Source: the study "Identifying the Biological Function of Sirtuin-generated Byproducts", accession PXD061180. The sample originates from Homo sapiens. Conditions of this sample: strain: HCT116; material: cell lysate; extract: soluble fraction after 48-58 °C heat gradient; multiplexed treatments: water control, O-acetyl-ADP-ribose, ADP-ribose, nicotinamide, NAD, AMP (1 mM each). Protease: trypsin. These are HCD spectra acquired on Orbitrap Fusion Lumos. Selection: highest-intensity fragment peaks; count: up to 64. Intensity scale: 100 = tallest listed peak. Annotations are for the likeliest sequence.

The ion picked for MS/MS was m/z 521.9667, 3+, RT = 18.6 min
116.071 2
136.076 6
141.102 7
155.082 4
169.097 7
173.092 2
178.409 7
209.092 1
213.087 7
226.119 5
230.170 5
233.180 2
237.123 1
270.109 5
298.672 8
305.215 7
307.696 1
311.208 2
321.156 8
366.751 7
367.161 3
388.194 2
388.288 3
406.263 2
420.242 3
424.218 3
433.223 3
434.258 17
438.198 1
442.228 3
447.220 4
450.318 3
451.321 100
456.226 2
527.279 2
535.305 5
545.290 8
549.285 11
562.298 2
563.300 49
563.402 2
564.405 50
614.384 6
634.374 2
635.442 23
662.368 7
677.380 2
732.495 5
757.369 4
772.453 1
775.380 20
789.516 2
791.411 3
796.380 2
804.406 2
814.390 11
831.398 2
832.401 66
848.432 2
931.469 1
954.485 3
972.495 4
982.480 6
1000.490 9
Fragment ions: y1 = 451.321, y2 = 564.405, y3 = 635.442, y4 = 732.495, y4++ = 366.751, y5 = 789.516, b1 = 434.258, b2 = 563.300, b4 = 775.380, b5 = 832.401, b7 = 1000.490, b2-H2O = 545.290, b4-H2O = 757.369, b5-H2O = 814.390, b7-H2O = 982.480, a1 = 406.263, a2 = 535.305, a5 = 804.406, a7 = 972.495, int PA-CO = 141.102, int GP = 155.082, int PA = 169.097, int PD = 213.087, int GPA = 226.119, int PDG = 270.109, int PDGP = 367.161, int PDGPA = 438.198, tag ion = 305.215
Top candidate: [TMTpro]-EEPDGPALK[TMTpro]
Match confidence: secure
Mods: a TMTpro tag on the N-terminus and a TMTpro tag on K9
Calculated mass: 1562.8801 Da
Precursor error: -1.2 ppm
Explained intensity: 78%
Bond coverage: 7 of 8
Observed mass: 1562.878 Da
Order not shown by the fragments: P3-D4